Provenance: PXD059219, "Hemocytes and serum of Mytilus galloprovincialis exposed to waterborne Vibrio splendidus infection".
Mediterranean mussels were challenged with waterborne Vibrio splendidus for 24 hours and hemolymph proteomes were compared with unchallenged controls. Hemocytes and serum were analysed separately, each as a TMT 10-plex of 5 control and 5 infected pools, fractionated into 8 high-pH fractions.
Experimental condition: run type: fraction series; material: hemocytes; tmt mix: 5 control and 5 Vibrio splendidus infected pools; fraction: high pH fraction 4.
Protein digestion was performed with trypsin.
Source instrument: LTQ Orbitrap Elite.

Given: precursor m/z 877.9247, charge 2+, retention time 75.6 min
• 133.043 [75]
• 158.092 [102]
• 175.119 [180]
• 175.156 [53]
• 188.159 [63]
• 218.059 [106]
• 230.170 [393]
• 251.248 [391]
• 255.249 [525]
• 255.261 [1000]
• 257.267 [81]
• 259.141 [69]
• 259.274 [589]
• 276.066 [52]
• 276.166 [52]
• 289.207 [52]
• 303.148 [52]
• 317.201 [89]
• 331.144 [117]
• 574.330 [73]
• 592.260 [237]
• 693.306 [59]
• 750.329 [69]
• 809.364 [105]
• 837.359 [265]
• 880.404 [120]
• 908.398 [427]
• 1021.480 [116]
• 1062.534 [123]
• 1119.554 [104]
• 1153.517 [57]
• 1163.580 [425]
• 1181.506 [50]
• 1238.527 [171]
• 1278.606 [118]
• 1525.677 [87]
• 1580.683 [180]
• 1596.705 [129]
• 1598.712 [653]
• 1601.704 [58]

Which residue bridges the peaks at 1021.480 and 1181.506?
A difference of 160.026 is observed; it matches cysteine (C) with carbamidomethylation, residue mass 160.031.

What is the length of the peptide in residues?
It has 14 residues.

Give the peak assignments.
175.119 (y1), 276.166 (y2), 574.330 (y5), 1062.534 (y10), 1163.580 (y11), 1278.606 (y12), 317.201 (b1), 592.260 (b3), 693.306 (b4), 750.329 (b5), 837.359 (b6), 908.398 (b7), 1021.480 (b8), 1181.506 (b9), 1238.527 (b10), 158.092 (y1-17), 259.141 (y2-17), 289.207 (a1), 809.364 (a6), 880.404 (a7), 1153.517 (a9), 331.144 (int. IC[Carbamidomethyl]G), 133.043 (C(cam) immonium), 230.170 (whole tag)

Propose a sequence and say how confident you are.
[TMT6plex]-SC[Carbamidomethyl]DTGSAIC[Carbamidomethyl]GIQTR, confident

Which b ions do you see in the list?
b1, b3, b4, b5, b6, b7, b8, b9 and b10.